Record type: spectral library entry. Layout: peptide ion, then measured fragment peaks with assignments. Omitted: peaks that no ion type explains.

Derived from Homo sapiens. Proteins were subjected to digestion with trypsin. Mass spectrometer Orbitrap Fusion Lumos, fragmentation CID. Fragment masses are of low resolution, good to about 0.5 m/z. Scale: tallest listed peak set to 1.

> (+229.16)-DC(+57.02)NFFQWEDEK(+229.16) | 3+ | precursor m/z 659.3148
1041.59 ... 0.59 b6
935.51 ... 0.21 y5
913.52 ... 0.21 b5
767.40 ... 0.22 b4+i
766.40 ... 0.39 b4
750.49 ... 0.20 y4+i
749.48 ... 0.39 y4
679.23 ... 0.38 b8²⁺ or y8²⁺
621.43 ... 0.35 y3+i
620.45 ... 1.00 y3
614.22 ... 0.34 b7²⁺
606.18 ... 0.13 y7²⁺
603.39 ... 0.73 y3-NH3
523.48 ... 0.11 y6-H2O²⁺
521.61 ... 0.18 b6²⁺
505.36 ... 0.32 y2
468.50 ... 0.54 y5²⁺
459.55 ... 0.22 y5-H2O²⁺
457.43 ... 0.22 b5²⁺
377.42 ... 0.11 y1+i
376.35 ... 0.58 y1
Reliability: confident

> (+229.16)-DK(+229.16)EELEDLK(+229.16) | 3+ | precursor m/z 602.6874
1317.76 ... 0.04 b7
975.62 ... 0.05 y6
846.61 ... 0.15 y5
733.49 ... 0.13 y4
731.61 ... 0.29 y8²⁺
716.07 ... 0.13 b8²⁺
659.49 ... 1.00 b7²⁺
650.37 ... 0.02 b7-H2O²⁺
596.79 ... 0.14 parent-H2O³⁺
586.41 ... 0.04 y3-H2O
537.40 ... 0.22 b5²⁺
490.38 ... 0.05 y2+i
489.45 ... 0.60 y2
480.84 ... 0.47 b4²⁺
416.33 ... 0.18 b3²⁺
376.34 ... 0.15 y1
345.26 ... 0.13 b1
Reliability: confident